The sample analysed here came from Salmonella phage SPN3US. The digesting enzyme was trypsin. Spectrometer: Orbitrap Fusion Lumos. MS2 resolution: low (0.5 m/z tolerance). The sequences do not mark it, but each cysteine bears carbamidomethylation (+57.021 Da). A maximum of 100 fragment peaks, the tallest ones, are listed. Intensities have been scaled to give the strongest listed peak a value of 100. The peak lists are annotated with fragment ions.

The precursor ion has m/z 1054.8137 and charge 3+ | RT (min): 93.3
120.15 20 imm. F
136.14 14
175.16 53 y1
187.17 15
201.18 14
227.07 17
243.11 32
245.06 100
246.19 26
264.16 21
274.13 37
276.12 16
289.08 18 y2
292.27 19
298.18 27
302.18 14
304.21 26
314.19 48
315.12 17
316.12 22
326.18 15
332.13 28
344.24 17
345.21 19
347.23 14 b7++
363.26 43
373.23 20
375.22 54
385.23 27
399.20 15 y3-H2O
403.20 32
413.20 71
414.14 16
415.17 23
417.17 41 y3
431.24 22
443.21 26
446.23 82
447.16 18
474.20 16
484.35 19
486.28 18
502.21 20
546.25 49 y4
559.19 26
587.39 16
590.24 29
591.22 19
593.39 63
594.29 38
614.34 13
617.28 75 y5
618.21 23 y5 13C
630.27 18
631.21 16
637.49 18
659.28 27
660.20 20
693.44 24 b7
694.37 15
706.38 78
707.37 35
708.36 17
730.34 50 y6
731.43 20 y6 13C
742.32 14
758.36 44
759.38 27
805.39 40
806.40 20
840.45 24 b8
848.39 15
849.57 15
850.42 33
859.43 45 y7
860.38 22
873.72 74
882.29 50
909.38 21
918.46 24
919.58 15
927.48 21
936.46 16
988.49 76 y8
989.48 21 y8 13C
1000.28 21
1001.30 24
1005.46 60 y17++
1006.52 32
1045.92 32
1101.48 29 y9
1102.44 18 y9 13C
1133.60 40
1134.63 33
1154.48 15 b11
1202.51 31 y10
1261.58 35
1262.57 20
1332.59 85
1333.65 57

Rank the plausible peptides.
GTGHIQVM[Oxidation]CPGFAADCLETLEEIAEQNR (99%)

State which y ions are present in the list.
y1, y2, y3, y4, y5, y6, y7, y8, y9, y10 and y17.

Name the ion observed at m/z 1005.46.
It is y17++ at m/z 1005.46: the last 17 residues (FAADCLETLEEIAEQNR), charge 2+.